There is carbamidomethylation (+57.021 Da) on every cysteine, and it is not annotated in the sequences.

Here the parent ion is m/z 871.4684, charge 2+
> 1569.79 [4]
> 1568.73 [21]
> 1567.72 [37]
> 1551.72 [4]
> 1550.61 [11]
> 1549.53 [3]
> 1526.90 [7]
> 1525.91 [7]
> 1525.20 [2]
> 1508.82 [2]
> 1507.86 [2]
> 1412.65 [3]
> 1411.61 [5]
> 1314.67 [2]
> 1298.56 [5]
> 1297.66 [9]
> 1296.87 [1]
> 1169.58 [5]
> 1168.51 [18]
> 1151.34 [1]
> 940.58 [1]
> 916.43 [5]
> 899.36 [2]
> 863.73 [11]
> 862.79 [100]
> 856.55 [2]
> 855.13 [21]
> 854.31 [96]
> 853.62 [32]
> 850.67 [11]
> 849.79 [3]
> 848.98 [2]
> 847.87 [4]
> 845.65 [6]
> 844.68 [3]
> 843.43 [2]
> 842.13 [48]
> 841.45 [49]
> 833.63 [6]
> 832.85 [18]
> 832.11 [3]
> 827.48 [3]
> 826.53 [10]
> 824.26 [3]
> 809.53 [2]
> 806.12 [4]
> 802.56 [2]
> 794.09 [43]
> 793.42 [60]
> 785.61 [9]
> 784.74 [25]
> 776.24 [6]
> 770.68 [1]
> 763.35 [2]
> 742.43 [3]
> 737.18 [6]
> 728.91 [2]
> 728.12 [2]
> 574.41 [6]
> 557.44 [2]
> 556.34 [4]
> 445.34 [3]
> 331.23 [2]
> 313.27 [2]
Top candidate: RLASIGVENVEENRR
How sure: high, 99%
PTMs: none
Theoretical neutral mass: 1740.9231 Da
Intensity explained: 45%
Bonds covered: 8 of 14
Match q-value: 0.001
Precursor neutral mass: 1740.922 Da
Residues the ladder does not order: A3-E8, V10-E11
Peak identities:
ion	m/z
y2	331.23
y3	445.34
y4-H2O	556.34
y4	574.41
y13^2	737.18
b14^2 or y14-H2O^2	784.74
y14^2	793.42
b8	826.53
b8 iso1	827.48
precursor-H2O^2	862.79
y7-NH3	899.36
y7	916.43
b9	940.58
b11	1168.51
b11 iso1	1169.58
b12	1297.66
b12 iso1	1298.56
b13	1411.61
b13 iso1	1412.65
b14-NH3	1550.61
b14-NH3 iso1	1551.72
b14	1567.72
b14 iso1	1568.73

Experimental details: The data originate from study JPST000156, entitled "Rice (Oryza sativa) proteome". The sample was sourced from Oryza sativa. Sample details: material: undifferentiated cultured cells; extract: tryptic digest; fraction: IEF fraction 4. Digestion of the proteins employed trypsin. MS instrument: LTQ Orbitrap. The fragment scans are low resolution (about ±0.5 m/z).